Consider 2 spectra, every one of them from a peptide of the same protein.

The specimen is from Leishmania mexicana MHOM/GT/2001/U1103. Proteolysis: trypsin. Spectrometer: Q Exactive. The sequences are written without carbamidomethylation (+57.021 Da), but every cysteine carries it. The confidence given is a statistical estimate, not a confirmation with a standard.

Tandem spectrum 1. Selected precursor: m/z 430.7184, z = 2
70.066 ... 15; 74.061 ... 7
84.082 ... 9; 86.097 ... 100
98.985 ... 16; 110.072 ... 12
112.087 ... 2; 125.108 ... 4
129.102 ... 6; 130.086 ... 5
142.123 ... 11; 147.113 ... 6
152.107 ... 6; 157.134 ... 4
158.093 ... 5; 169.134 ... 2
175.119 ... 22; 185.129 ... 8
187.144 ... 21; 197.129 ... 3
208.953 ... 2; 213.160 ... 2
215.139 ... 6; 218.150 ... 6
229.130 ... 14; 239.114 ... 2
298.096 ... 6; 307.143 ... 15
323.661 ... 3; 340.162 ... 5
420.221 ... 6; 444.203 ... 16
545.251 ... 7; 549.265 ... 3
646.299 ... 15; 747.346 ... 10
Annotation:
y1 147.113
y2 307.143
y3 444.203
y4 545.251
y5 646.299
y6 747.346
b2 215.139
y1-H2O 129.102
y1-NH3 130.086
b2-H2O 197.129
a2 187.144
int. TH 239.114
int. HC 298.096
int. TTH 340.162
imm(T) 74.061
imm(K-NH3) 84.082
imm(L/I) 86.097
imm(H) 110.072
Sequence: LTTTHCK - 99%

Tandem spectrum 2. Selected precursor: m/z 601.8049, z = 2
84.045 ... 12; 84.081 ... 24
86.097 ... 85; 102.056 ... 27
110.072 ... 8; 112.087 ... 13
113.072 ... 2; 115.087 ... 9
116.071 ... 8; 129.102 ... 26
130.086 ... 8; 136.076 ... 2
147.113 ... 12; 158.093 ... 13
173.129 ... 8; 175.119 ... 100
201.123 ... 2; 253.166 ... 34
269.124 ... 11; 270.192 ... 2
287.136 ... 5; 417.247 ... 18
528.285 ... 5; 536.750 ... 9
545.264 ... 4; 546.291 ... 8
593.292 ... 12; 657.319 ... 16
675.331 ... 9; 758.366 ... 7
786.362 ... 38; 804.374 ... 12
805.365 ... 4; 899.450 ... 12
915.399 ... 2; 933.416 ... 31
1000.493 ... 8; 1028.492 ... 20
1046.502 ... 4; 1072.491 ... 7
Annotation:
y1 175.119
y3 417.247
y4 546.291
y5 675.331
y6 804.374
y7 933.416
y8 2+ 545.264
b2 270.192
b4 528.285
b5 657.319
b6 786.362
b7 899.450
b8 1028.492
y1-NH3 158.093
y2-NH3 287.136
y7-H2O 915.399
y8-NH3 1072.491
y8-NH3 2+ 536.750
b2-NH3 253.166
a6 758.366
a8 1000.493
precursor-NH3 2+ 593.292
imm(E-H2O) 84.045
imm(L/I) 86.097
imm(E) 102.056
imm(R-NH3) 112.087
Sequence: LREEEELER - 99%

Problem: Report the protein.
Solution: Uncharacterized protein (LMXM_23_0640, E9AW79).

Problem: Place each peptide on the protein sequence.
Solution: LREEEELER (231-239), LTTTHCK (370-376).

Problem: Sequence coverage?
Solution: 16 of its 608 residues (3%).